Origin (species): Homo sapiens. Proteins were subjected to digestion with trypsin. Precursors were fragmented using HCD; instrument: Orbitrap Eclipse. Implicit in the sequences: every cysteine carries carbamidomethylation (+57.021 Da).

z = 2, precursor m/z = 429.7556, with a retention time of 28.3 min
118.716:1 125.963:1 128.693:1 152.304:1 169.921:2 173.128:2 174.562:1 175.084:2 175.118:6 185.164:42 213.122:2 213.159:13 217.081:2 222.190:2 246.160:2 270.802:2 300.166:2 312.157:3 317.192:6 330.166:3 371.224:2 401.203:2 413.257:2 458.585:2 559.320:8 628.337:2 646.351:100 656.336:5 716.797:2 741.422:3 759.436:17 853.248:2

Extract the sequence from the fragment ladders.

The 2+ precursor ion, m/z 429.7556, has neutral mass 857.497 Da.

y ions, from the C-terminus, starting at water plus a proton (19.018):
y1 175.118: +156.100 = R
y2 246.160: +71.042 = A
y3 317.192: +71.032 = A
y5 559.320: +242.128 = a gap that fits E + L/I, or K + N (order open)
y6 646.351: +87.031 = S
y7 759.436: +113.085 = L/I
How far from the last y ion to MH+? 99.07 = V

Reading, N- to C-terminus: VLS<242.128>AAR (unresolved stretches are given as masses). Read L as L or I.

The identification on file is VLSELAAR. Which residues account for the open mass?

The gap of 242.128 is EL, calculated 242.127.
The peptide's calculated mass is 857.497 Da.

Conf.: almost certain
Peak identities: y6 at 646.351 | a2 at 185.164 | y7 at 759.436 | b2 at 213.159 | y5 at 559.320 | y1 at 175.118 | y3 at 317.192 | int LSE-H2O at 312.157 | y7-H2O at 741.422 | int LSE at 330.166 | int SELA at 401.203 | y3-NH3 at 300.166 | y6-H2O at 628.337 | int SE at 217.081 | y4-NH3 at 413.257 | y2 at 246.160